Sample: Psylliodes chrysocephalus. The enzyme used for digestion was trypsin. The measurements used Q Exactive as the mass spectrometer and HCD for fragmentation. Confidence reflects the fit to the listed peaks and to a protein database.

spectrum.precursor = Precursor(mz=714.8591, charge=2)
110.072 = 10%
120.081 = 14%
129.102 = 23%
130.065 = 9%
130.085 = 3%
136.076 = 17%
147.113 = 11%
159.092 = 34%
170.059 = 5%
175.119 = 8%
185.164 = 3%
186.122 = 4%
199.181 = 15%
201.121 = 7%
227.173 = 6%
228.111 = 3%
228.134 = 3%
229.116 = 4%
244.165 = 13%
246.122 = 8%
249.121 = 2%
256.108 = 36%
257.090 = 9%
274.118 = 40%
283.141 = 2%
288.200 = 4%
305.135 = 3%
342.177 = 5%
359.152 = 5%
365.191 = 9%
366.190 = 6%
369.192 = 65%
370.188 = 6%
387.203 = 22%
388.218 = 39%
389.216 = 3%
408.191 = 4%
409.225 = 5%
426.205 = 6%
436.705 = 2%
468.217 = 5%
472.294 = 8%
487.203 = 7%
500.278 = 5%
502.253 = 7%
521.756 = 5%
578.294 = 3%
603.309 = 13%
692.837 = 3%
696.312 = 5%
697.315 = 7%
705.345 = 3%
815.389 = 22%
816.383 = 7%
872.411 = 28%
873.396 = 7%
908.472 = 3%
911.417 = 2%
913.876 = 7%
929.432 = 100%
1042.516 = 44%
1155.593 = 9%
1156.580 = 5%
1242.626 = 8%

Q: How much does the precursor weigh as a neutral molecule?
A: 1427.704 Da = 2 × (m/z − 1.00728).

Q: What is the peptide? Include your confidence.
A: WSIIGGPDTNPGSK (prob. 0.99)

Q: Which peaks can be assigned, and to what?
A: 147.113 [y(1)], 388.218 [y(4)], 603.309 [y(6)], 815.389 [y(8)], 872.411 [y(9)], 436.705 [y(9)^2], 929.432 [y(10)], 1042.516 [y(11)], 521.756 [y(11)^2], 1155.593 [y(12)], 1242.626 [y(13)], 274.118 [b(2)], 387.203 [b(3)], 129.102 [y(1)-H2O], 130.085 [y(1)-NH3], 911.417 [y(10)-H2O], 256.108 [b(2)-H2O], 369.192 [b(3)-H2O], 246.122 [a(2)], 199.181 [int(II-CO)], 201.121 [int(SI)], 227.173 [int(II)], 228.134 [int(IGG)], 159.092 [immonium W]